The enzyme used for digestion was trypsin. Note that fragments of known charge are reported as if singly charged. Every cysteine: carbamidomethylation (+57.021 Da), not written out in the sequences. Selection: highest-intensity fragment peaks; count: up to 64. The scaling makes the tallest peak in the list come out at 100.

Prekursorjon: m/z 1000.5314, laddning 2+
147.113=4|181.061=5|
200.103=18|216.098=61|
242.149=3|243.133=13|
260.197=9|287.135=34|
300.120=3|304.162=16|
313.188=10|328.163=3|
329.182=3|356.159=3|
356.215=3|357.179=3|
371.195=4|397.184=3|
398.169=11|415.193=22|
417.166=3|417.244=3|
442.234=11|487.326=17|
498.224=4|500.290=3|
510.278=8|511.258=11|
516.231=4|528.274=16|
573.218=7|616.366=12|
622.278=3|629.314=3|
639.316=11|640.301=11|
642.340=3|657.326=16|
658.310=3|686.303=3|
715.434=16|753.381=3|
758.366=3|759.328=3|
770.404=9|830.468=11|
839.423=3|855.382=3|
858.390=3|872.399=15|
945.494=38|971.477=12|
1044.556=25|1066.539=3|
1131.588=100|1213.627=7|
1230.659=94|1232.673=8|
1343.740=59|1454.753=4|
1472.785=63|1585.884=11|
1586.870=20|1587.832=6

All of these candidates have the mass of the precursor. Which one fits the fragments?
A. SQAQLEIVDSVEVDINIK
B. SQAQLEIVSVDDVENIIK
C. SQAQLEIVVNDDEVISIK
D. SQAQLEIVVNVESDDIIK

SQAQLEIVSVDDVENIIK, choice B. Series b and y, matched ions: 15 for A, 19 for B, 13 for C and 13 for D.

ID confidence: very strong
Ion assignments: 147.113 is y1, 260.197 is y2, 487.326 is y4, 616.366 is y5, 715.434 is y6, 830.468 is y7, 945.494 is y8, 1044.556 is y9, 1131.588 is y10, 1230.659 is y11, 1343.740 is y12, 1472.785 is y13, 1585.884 is y14, 216.098 is b2, 287.135 is b3, 415.193 is b4, 528.274 is b5, 657.326 is b6, 770.404 is b7, 1213.627 is y11-NH3, 397.184 is b4-H2O, 398.169 is b4-NH3, 639.316 is b6-H2O, 640.301 is b6-NH3, 753.381 is b7-NH3, 200.103 is internal-QA, 242.149 is internal-QL, 243.133 is internal-LE, 313.188 is internal-AQL, 328.163 is internal-QAQ, 357.179 is internal-ENI, 371.195 is internal-QLE